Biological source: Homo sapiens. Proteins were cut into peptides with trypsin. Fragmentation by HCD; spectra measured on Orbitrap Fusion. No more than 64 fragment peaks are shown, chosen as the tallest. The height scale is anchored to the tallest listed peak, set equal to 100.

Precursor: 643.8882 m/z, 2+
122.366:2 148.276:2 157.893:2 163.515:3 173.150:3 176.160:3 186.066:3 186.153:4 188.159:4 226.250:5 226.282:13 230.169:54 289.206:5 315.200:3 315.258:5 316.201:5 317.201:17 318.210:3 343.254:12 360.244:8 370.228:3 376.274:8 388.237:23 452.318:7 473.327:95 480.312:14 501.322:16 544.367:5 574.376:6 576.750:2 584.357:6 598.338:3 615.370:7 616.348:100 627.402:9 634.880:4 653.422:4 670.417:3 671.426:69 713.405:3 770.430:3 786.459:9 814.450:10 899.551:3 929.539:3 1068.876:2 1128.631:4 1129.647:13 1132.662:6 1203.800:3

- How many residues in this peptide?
  8 residues in total.

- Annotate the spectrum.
  - y1 +K[TMT6plex], 376.274
- y2 +P, 473.327
- y3 +T, 574.376
- y4 +P, 671.426
- y5 +D, 786.459
- b1 +[TMT6plex]-S, 317.201
- b2 +A, 388.237
- b3 +L, 501.322
- b4 +D, 616.348
- b5 +P, 713.405
- b6 +T, 814.450
- y4-H2O, 653.422
- b2-H2O, 370.228
- b4-H2O, 598.338
- a1, 289.206
- a2, 360.244
- parent-H2O^2, 634.880
- cleaved tag, 230.169

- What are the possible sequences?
  [TMT6plex]-SALDPTPK[TMT6plex]
ID confidence: very strong
Other contenders: none close

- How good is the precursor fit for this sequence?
  Theory gives m/z 643.8896; the error is then -2.3 ppm.

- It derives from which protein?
  Protein TASOR (TASOR, Q9UK61), residues 267 to 274.